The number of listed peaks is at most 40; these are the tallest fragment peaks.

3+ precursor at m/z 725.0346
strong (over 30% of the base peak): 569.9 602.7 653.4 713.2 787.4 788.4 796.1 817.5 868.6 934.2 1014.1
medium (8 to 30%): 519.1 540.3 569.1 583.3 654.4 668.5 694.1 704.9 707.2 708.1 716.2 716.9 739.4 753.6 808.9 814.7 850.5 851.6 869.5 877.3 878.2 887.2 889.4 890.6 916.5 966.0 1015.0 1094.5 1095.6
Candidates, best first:
- VLTILQAEPEYEGFYIC(cam)K, 99%
PTMs: carbamidomethylation on C17 | Formula: C101H153N21O30S | Calculated monoisotopic mass: 2172.0813 Da | Error: +0.3 ppm | Explained intensity: 62% | Backbone bonds with an ion: 11 of 17 | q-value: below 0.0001 | Neutral mass: 2172.082 Da | Stretches of unproven order: V1-L5, P9-E10, G13-F14
Peaks accounted for: 540.3 -> b5, 583.3 -> y4, 653.4 -> y10^2, 668.5 -> b6, 694.1 -> b12^2, 739.4 -> b7, 753.6 -> y12^2, 787.4 -> y6, 788.4 -> y6+i, 796.1 -> b14^2, 817.5 -> y13^2, 850.5 -> b8-H2O, 868.6 -> b8, 869.5 -> b8+i, 877.3 -> b15^2, 916.5 -> y7, 934.2 -> b16^2, 1014.1 -> b17^2, 1094.5 -> b10, 1095.6 -> b10+i

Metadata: Organism: Magallana gigas. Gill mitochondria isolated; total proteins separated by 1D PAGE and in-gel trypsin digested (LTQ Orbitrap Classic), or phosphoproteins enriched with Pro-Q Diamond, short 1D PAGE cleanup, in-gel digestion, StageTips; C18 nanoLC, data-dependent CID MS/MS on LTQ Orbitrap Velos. Conditions of this sample: material: gill mitochondria; extract: phosphoprotein-enriched mitochondrial proteins. The protein sample was treated with trypsin for digestion. Expect fragment mass errors of up to 0.5 m/z.